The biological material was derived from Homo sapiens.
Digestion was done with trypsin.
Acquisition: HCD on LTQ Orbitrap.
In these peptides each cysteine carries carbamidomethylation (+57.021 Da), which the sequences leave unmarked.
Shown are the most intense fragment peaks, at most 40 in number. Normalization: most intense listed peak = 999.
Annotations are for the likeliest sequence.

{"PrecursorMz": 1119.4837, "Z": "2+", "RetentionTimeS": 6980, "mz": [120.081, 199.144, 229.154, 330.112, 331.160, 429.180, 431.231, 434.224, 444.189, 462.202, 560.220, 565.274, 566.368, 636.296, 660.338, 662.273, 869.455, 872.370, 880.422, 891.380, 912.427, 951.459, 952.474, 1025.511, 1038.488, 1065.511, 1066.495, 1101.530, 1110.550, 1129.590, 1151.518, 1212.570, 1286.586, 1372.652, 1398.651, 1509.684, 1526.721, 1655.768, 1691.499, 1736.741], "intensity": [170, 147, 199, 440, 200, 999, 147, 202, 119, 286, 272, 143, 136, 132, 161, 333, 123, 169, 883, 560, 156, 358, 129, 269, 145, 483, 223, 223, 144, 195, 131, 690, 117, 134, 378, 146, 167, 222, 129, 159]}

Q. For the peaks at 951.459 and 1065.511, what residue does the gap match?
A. Measured gap 114.052 versus residue mass 114.043: a match to asparagine (N).

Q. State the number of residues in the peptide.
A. Length: 19 residues.

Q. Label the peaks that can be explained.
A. [(120.081, "imm(F)"), (434.224, "y4"), (444.189, "internal-EQW"), (565.274, "y5"), (636.296, "y6"), (880.422, "y8"), (951.459, "y9"), (1065.511, "y10"), (1212.570, "y11"), (1398.651, "y12"), (1509.684, "y13-NH3"), (1526.721, "y13"), (1655.768, "y14")]

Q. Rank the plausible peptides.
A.
#1 SCSTFEQWFNAPFAMTGEK, 0.99

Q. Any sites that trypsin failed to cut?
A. No site was missed.

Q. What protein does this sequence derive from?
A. SWI/SNF-related matrix-associated actin-dependent regulator of chromatin subfamily A member 4 (SMARCA4, P51532), residues 935 to 953.

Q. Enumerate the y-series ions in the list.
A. y4, y5, y6, y8, y9, y10, y11, y12, y13 and y14.

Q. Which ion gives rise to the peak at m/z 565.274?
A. That peak, m/z 565.274, is y5: the last 5 residues (MTGEK), charge 1+.